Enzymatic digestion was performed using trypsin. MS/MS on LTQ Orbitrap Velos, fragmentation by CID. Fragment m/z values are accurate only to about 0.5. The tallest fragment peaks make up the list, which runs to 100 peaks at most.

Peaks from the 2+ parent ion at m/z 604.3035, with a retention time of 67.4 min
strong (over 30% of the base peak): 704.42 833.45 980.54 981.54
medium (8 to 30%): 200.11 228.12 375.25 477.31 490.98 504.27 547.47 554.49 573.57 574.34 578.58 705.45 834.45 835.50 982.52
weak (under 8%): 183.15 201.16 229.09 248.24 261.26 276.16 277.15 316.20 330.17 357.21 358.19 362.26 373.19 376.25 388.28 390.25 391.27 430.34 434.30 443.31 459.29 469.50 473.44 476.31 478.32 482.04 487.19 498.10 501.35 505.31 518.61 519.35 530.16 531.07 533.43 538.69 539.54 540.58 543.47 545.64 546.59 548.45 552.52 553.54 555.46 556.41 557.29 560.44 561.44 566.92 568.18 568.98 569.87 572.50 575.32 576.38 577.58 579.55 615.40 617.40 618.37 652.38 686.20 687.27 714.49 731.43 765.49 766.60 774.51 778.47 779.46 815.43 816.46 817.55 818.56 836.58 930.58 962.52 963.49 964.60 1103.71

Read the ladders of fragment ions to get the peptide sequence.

Precursor: m/z 604.3035; charge: 2+; neutral mass: 1206.592 Da.

y ladder (C-terminus first), start = water + proton (19.018):
y2 248.24: +229.22 = a gap that fits D + N, or K/Q + T (order open)
y3 362.26: +114.02 = N
y4 477.31: +115.05 = D
y6 704.42: +227.11 = a gap that fits A + R, or K/Q + V, or L/I + N (order open)
y7 833.45: +129.03 = E
y8 980.54: +147.09 = F
How far from the last y ion to MH+? 227.06 = a gap that fits A + R, or K/Q + V, or L/I + N (order open)

b-ion series, N-terminus onward, starting at 1.007 (a proton):
b2 228.12: +227.11 = a gap that fits A + R, or K/Q + V, or L/I + N (order open)
b3 375.25: +147.13 = F
b4 504.27: +129.02 = E
b5 617.40: +113.13 = L/I
b6 731.43: +114.03 = N

Partial sequence: [227.11]FELNDN[229.22]. Leu and Ile weigh the same, so both are written L.

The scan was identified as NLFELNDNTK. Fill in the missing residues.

227.11 = NL (calculated 227.127)
229.22 = TK (calculated 229.143)
The peptide's calculated mass is 1206.588 Da.

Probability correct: 0.99
Marked peaks: 200.11 = a(2); 228.12 = b(2); 248.24 = y(2); 357.21 = b(3)-18; 362.26 = y(3); 375.25 = b(3); 376.25 = b(3) M+1; 459.29 = y(4)-18; 476.31 = a(4); 477.31 = y(4); 478.32 = y(4) M+1; 487.19 = b(4)-17; 490.98 = y(8)^2; 504.27 = b(4); 505.31 = b(4) M+1; 547.47 = y(9)^2; 574.34 = y(5)-17; 575.32 = y(5)-17 M+1; 617.40 = b(5); 704.42 = y(6); 705.45 = y(6) M+1; 714.49 = b(6)-17; 731.43 = b(6); 815.43 = y(7)-18; 833.45 = y(7); 834.45 = y(7) M+1; 962.52 = y(8)-18; 963.49 = y(8)-17; 964.60 = y(8)-17 M+1; 980.54 = y(8); 981.54 = y(8) M+1